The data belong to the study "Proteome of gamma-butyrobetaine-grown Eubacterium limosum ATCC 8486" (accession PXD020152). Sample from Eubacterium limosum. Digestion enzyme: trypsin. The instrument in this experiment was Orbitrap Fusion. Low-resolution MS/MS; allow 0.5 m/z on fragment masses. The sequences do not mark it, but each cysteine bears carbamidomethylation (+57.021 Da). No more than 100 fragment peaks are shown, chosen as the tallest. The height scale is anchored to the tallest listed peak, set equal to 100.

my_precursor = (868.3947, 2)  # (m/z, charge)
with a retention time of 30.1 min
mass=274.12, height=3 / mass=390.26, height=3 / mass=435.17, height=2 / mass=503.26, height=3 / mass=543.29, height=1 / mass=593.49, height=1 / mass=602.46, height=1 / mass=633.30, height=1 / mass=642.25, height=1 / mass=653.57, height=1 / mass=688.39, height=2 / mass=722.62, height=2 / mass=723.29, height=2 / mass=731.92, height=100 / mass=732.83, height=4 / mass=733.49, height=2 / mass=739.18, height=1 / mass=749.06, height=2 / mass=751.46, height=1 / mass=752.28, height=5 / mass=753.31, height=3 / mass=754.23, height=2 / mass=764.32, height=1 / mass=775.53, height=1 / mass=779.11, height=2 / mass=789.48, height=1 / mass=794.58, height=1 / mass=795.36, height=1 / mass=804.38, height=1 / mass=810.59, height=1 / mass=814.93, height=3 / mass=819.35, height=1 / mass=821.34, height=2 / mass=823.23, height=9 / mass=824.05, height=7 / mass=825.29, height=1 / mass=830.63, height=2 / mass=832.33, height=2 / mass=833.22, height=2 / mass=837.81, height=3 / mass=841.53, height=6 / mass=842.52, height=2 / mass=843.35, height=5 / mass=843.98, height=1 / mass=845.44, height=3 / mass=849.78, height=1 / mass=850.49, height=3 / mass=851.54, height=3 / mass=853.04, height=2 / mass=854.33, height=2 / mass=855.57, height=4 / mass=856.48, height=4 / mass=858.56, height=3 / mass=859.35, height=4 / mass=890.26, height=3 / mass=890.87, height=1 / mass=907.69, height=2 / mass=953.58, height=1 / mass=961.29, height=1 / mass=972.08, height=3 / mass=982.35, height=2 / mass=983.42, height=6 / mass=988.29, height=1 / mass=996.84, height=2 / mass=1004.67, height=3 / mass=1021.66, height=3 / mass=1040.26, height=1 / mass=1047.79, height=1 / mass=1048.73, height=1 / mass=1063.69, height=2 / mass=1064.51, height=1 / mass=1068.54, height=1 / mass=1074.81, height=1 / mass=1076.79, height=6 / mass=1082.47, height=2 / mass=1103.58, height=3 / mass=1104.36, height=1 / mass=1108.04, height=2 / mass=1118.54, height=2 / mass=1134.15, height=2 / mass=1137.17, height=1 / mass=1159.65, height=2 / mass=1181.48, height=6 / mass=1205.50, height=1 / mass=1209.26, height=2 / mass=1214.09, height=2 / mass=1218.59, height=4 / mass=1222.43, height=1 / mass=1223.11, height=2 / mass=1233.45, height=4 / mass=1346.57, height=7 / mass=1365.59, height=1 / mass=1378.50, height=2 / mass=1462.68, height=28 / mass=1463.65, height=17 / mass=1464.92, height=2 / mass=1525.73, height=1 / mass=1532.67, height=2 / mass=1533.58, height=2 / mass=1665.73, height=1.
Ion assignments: y4 390.26, y5 +I 503.26, y10 1103.58, y11 +D 1218.59, y13 +PF 1462.68, y13^2+ 731.92, b2 +CI 274.12, b10 1233.45, b11 +I 1346.57, b13 +GE 1532.67, y8-H2O 841.53, y13 M+1 1463.65, b13 M+1 1533.58
Proposed peptide: CIPFDDEQEVIGEGK
Conf.: confident
Also possible: -
Modifications: only the fixed ones | Theoretical neutral mass: 1734.7771 Da | Error: -1.3 ppm | Bonds covered: 6 of 14 | Taxon: Eubacterium limosum | Measured neutral mass: 1734.775 Da | Stretches of unproven order: C1-I2, P3-F4, D6-V10, G12-E13, G14-K15